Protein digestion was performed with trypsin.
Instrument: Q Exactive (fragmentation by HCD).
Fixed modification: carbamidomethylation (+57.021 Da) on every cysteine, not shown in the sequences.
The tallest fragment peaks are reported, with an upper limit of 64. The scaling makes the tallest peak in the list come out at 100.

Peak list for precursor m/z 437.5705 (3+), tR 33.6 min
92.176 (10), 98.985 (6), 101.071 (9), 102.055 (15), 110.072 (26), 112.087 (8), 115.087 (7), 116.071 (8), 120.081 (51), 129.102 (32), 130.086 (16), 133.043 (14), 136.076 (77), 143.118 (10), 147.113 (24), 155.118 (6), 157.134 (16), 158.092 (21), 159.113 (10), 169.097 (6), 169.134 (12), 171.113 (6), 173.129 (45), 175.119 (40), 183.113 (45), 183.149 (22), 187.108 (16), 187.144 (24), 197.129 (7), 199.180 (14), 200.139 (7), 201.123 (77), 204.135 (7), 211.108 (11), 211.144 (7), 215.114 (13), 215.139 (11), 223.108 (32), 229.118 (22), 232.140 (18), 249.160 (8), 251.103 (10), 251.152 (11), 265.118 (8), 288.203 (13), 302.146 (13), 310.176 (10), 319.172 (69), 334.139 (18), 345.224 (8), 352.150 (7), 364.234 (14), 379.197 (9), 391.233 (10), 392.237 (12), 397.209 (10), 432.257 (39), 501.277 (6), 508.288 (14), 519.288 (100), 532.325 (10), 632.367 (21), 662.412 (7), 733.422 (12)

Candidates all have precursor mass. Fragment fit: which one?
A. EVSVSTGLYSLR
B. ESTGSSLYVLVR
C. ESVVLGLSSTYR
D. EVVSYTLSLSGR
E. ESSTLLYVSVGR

Choose D, EVVSYTLSLSGR. Ion matches (b and y): 3 for A, 1 for B, 1 for C, 8 for D and 2 for E.

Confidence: 99%
Explained peaks: 519.29 [y5+], 201.12 [a2+], 136.08 [imm. Y], 319.17 [y3+], 175.12 [y1+], 432.26 [y4+], 223.11 [int(SY-CO)], 187.14 [int(TL-CO)], 229.12 [b2+], 632.37 [y6+], 158.09 [y1-NH3+], 334.14 [int(SYT-H2O)], 232.14 [y2+], 187.11 [int(VS)], 102.06 [a1+], 302.15 [y3-NH3+], 215.11 [y2-NH3+], 733.42 [y7+], 211.11 [b2-H2O+], 215.14 [int(TL)], 310.18 [b3-H2O+], 251.10 [int(SY)], 159.11 [int(VS-CO)], 397.21 [b4-H2O+], 112.09 [imm. R-NH3], 265.12 [int(YT)], 352.15 [int(SYT)], 197.13 [int(TL-H2O)], 501.28 [y5-H2O+], 169.10 [int(VS-H2O)]